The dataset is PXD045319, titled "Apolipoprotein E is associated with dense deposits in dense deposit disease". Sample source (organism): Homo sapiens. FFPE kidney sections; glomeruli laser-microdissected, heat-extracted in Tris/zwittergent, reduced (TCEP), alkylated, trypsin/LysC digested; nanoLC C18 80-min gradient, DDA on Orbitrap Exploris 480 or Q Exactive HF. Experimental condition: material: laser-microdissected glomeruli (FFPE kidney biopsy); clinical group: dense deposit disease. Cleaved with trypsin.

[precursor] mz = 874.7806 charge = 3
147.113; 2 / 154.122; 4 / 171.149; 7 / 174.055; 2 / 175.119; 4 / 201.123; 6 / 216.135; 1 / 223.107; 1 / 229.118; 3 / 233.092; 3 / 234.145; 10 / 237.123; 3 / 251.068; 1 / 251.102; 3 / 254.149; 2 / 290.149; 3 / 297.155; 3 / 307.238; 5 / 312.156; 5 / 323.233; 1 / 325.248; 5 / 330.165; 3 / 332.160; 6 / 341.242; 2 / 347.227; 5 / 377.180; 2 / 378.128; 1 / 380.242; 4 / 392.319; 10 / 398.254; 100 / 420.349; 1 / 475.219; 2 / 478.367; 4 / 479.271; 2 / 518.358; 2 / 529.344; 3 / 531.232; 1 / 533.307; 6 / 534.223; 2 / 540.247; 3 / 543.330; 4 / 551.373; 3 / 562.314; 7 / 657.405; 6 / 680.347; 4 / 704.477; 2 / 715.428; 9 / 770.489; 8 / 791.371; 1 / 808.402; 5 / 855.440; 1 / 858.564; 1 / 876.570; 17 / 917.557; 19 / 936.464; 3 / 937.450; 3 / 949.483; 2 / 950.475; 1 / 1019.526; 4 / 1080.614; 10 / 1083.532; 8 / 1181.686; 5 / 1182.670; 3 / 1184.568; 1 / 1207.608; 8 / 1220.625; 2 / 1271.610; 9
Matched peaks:
mz,ion
147.113,y1
234.145,y2
347.227,y3
533.307,y4
680.347,y5
808.402,y6
936.464,y7
1083.532,y8
1184.568,y9
1271.610,y10
251.102,b2
540.247,b4
216.135,y2-H2O
791.371,y6-NH3
1019.526,y8-CH4SO
1207.608,y10-CH4SO
233.092,b2-H2O
332.160,b3-H2O
949.483,b9-H2O
1220.625,b12-H2O
223.107,a2
Assignment: YSVW(+3.99)IGGSILASLSTFQQM(+15.99)WISK
Est. probability: 90%
Modifications: oxidation to kynurenine on W4 and oxidation on M19
Formula: C121H184N28O35S
Matched intensity: 23%
Measured neutral mass: 2621.320 Da
Residues the ladder does not order: Y1-S2, V3-W4, I5-L13